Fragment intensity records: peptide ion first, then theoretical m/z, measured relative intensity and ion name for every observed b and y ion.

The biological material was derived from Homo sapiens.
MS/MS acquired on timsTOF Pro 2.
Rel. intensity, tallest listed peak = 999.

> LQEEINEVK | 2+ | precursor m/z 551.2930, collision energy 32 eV
246.181	570	y2
489.267	327	y4
500.235	588	b4
602.351	999	y5
731.393	308	y6
860.436	565	y7
988.495	401	y8

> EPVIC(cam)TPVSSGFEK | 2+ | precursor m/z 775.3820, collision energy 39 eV
276.155	502	y2
439.255	293	b4
567.277	277	y5
599.286	586	b5
654.309	884	y6
700.333	241	b6
850.430	863	y8
896.455	596	b8
951.478	419	y9
1111.509	528	y10
1127.540	544	b11
1224.593	999	y11

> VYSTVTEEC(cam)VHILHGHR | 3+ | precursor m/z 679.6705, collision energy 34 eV
263.139	435	b2
369.199	406	y3
506.258	536	y4
550.287	268	b5
564.796	508	y9(2+)
619.342	946	y5
629.317	97	y10(2+)
693.838	894	y11(2+)
732.426	296	y6
744.362	779	y12(2+)
793.896	605	y13(2+)
844.420	557	y14(2+)
869.485	557	y7
887.936	999	y15(2+)
968.554	544	y8
969.468	512	y16(2+)
1128.584	195	y9

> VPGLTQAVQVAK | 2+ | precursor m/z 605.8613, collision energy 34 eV
218.150	348	y2
254.150	412	b3
317.218	572	y3
544.345	532	y5
596.340	358	b6
615.382	686	y6
667.377	666	b7
743.441	393	y7
766.446	532	b8
844.489	999	y8
894.504	403	b9
993.573	164	b10
1014.594	273	y10
1111.647	283	y11

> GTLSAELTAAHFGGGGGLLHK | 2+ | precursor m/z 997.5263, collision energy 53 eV
559.272	323	b6
624.383	815	y6
672.356	807	b7
738.426	361	y8
773.404	999	b8
795.447	915	y9
915.478	838	b10
942.516	768	y10
1052.537	753	b11
1079.574	507	y11
1150.612	577	y12

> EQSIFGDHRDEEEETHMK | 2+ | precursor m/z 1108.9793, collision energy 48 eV
415.212	834	y3
516.260	758	y4
777.341	999	b7
1443.614	736	b12
1701.699	461	b14

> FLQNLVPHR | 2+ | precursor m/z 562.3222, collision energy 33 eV
312.178	599	y2
389.218	410	b3
409.231	593	y3
503.261	333	b4
508.299	436	y4
616.345	256	b5
621.383	500	y5
735.426	999	y6
863.485	619	y7
976.569	200	y8

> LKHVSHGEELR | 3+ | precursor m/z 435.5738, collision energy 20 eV
379.245	456	b3
414.204	793	y7(2+)
532.268	999	y9(2+)
546.288	754	y4
596.315	552	y10(2+)
603.310	476	y5
740.369	365	y6
827.401	163	y7

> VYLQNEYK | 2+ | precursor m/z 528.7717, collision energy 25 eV
263.139	396	b2
310.176	228	y2
504.282	58	b4
553.262	156	y4
681.320	582	y5
747.367	265	b6
794.404	999	y6
957.468	403	y7

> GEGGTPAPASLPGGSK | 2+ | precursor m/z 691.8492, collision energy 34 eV
445.241	975	y5
813.446	999	y9
884.484	685	y10
938.458	338	b11
981.536	516	y11

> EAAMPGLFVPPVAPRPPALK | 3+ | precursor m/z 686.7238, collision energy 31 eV
272.124	589	b3
403.165	999	b4
557.239	470	b6
571.856	719	y11(2+)
621.390	934	y12(2+)
670.323	345	b7
778.493	600	y7
779.977	678	y15(2+)
817.391	54	b8
828.503	833	y16(2+)
849.531	404	y8
894.024	690	y17(2+)
948.599	523	y9
1045.652	190	y10
1142.704	380	y11
1388.841	648	y13

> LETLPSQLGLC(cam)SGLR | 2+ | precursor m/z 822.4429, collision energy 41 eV
243.134	484	b2
288.203	672	y2
344.182	878	b3
457.266	999	b4
592.287	557	y5
705.371	260	y6
762.393	890	y7
769.409	497	b7
875.477	690	y8
1003.535	545	y9
1090.567	176	y10
1187.620	678	y11
1300.704	484	y12
1401.752	248	y13